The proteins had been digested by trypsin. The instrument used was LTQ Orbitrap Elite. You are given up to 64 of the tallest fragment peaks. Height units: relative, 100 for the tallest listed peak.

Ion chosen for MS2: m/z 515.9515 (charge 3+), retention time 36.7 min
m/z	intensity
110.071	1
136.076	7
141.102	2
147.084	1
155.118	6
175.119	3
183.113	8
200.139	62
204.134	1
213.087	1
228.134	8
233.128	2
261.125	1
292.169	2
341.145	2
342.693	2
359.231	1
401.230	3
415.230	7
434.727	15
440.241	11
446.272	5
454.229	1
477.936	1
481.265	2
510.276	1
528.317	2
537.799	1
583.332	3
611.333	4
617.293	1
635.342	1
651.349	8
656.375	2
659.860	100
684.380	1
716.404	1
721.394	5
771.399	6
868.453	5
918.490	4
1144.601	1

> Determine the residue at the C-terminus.
It is arginine (R).

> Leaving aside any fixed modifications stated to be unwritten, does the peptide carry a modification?
Modifications to report: none.

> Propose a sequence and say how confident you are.
NLPFRPHTHSIAR, probability 0.99

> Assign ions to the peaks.
imm(H) 110.071; y1 175.119; a2 200.139; b2 228.134; y5++ 292.169; y6++ 342.693; int. PFR 401.230; y11+++ 440.241; y4 446.272; y12+++ 477.936; precursor-NH3+++ 510.276; y9++ 537.799; y5 583.332; y10++ 611.333; int. PFRPH 635.342; y11-NH3++ 651.349; y11++ 659.860; y6 684.380; y12++ 716.404; y8 918.490